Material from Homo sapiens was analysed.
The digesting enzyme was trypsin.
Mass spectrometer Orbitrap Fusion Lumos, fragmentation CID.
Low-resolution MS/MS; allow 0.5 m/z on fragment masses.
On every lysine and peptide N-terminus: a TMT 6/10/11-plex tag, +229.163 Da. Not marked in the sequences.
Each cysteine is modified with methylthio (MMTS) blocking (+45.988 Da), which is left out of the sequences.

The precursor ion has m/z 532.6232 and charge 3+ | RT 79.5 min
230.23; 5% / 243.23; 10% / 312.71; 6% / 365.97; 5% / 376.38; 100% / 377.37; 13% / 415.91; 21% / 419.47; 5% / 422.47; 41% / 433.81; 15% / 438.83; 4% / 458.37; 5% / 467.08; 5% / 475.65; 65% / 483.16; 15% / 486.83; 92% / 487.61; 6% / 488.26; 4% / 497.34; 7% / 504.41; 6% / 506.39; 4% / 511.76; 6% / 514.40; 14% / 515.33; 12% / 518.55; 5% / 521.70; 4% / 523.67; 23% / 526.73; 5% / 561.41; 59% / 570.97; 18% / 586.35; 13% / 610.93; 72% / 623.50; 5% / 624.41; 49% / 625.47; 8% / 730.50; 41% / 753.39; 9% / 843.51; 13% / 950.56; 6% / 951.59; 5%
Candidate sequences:
#1 DNTGILECVK 99%
Modifications: only the fixed ones; Theoretical neutral mass: 1594.8464 Da; Cleavages seen: 5 of 9; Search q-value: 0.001; Precursor neutral mass: 1594.848 Da; Residues the ladder does not order: D1-I5
Identified fragments: 312.71 [y3++]; 365.97 [b5++]; 376.38 [y1]; 377.37 [y1 isotope]; 422.47 [b6++]; 433.81 [y5++]; 458.37 [y2-NH3]; 486.83 [b7++]; 526.73 [prec-H2O+++]; 561.41 [b8++]; 610.93 [b9++]; 624.41 [y3]; 625.47 [y3 isotope]; 730.50 [b5]; 753.39 [y4]; 843.51 [b6]